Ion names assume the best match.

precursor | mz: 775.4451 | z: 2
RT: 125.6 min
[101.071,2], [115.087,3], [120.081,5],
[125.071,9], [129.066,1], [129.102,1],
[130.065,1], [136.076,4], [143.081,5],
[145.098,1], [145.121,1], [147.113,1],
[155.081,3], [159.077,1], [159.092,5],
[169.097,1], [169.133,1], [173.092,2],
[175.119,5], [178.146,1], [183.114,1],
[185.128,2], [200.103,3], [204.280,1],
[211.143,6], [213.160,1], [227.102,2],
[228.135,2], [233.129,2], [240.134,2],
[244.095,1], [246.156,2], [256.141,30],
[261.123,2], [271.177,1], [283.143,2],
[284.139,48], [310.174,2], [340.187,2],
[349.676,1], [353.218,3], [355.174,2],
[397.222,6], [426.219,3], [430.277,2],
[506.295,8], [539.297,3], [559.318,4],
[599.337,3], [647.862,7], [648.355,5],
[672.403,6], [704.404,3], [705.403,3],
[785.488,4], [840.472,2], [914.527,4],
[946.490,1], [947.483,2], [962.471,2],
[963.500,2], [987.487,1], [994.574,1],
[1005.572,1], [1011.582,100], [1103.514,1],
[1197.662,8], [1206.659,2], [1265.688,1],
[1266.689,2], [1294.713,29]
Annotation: a(2) 115.087, b(2)-18 125.071, b(2) 143.081, immonium W 159.092, y(1) 175.119, internal AL 185.128, internal LP 211.143, internal PE 227.102, y(2) 246.156, internal PW 284.139, internal PEL 340.187, b(4) 353.218, internal LPW 397.222, y(4) 430.277, y(9)^2 506.295, b(5) 539.297, y(5) 559.318, y(10)^2 599.337, y(11)^2 647.862, y(6) 672.403, y(12)^2 704.404, y(7) 785.488, y(8) 914.527, y(9) 1011.582, y(10) 1197.662, y(11) 1294.713
ID: AALPWPELIEAIAR
Estimated confidence: 99%
Runners-up: none
Modifications: none | Monoisotopic mass: 1548.8664 Da | Intensity explained: 71% | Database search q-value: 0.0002 | Residues the ladder does not order: A11-I12

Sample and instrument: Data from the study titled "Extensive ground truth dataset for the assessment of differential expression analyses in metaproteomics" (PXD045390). Protease for the digest: trypsin. Spectra were acquired by HCD fragmentation; the instrument was Orbitrap Exploris 480.